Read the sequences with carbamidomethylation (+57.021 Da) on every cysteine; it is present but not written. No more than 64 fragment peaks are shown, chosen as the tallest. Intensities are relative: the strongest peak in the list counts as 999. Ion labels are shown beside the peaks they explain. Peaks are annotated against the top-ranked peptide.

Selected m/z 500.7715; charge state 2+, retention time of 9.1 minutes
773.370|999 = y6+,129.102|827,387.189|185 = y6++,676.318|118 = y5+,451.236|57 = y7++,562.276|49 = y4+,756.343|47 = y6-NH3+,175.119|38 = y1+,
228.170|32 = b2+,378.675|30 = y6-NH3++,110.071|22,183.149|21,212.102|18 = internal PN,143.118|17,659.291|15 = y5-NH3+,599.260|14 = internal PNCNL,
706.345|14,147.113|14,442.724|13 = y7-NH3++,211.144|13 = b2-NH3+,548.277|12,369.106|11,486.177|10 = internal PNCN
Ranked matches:
* VKPNCNLR [99%]
PTMs: only the fixed ones | Theoretical neutral mass: 999.5284 Da | Mass error: +0.1 ppm | Share of listed intensity explained: 64% | Cleavages seen: 5 of 7 | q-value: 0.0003 | Source protein: Intermembrane lipid transfer protein VPS13C (VPS13C, Q709C8) | Residues: 2436-2443 | Order not shown by the fragments: C5-L7

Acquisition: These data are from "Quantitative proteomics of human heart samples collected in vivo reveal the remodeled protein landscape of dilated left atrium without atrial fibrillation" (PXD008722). The sample originates from Homo sapiens. Conditions of this sample: material: right atrium biopsy; clinical group: mitral valve regurgitation; fraction: 11. Proteins were subjected to digestion with trypsin. The spectra come from Q Exactive, and fragmentation was by HCD.